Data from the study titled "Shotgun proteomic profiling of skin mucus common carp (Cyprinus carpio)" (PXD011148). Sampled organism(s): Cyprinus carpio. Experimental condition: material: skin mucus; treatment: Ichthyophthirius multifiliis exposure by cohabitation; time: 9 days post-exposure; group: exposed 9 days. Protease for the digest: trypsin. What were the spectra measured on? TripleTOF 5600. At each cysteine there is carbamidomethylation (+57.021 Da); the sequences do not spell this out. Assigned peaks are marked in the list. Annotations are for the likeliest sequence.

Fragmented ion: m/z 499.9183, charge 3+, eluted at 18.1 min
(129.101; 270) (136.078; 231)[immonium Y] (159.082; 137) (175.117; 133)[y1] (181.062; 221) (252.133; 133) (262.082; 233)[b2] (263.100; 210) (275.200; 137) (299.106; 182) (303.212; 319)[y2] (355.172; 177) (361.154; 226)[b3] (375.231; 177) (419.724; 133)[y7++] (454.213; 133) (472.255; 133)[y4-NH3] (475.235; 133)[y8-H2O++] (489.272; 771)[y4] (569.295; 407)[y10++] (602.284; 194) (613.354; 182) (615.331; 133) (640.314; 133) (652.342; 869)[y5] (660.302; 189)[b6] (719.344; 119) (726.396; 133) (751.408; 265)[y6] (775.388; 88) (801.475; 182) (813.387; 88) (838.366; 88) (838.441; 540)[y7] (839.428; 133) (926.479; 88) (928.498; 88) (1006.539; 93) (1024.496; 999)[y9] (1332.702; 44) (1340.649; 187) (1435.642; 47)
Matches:
1) NM(+15.99)VIGESVYGEKR [0.99]
Mods: oxidation on M2
Molecular formula: C63H104N18O22S
Calculated monoisotopic mass: 1496.7293 Da
Precursor error: +2.5 ppm
Matched intensity: 60%
Bond coverage: 9 of 12
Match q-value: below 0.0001
Protein: rRNA 2'-O-methyltransferase fibrillarin (LOC109080520, A0A8C1P7I6)
Position in protein: 122-134
Neutral mass: 1496.733 Da